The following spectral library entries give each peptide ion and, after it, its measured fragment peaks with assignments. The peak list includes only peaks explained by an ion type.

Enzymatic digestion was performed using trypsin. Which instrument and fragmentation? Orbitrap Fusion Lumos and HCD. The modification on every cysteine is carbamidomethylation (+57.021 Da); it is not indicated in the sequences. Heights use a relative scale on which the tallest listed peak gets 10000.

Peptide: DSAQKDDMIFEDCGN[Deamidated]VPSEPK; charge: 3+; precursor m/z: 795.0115
```
  [120.08, 6118] (Imm-F)
  [129.10, 1594] (y1-18)
  [147.11, 945] (y1)
  [226.16, 923] (y2-18)
  [244.17, 5801] (y2)
  [245.08, 624] (ED internal)
  [249.12, 1101] (FE-28 internal)
  [256.09, 950] (b3-18)
  [277.12, 1304] (FE internal)
  [296.12, 1166] (PSE-18 internal)
  [314.14, 1122] (PSE internal)
  [333.09, 738] (DCG internal)
  [355.20, 1081] (y3-18)
  [392.15, 1097] (FED internal)
  [448.11, 618] (DCGN[Deamidated] internal)
  [557.29, 10000] (y5)
  [645.29, 657] (b6)
  [656.36, 1249] (y6)
  [760.31, 1713] (b7)
  [891.35, 3057] (b8)
  [988.44, 1388] (y9)
  [1004.44, 2476] (b9)
  [1103.47, 1752] (y10)
  [1232.51, 868] (y11)
  [1379.58, 687] (y12)
```
Posterior probability: 95%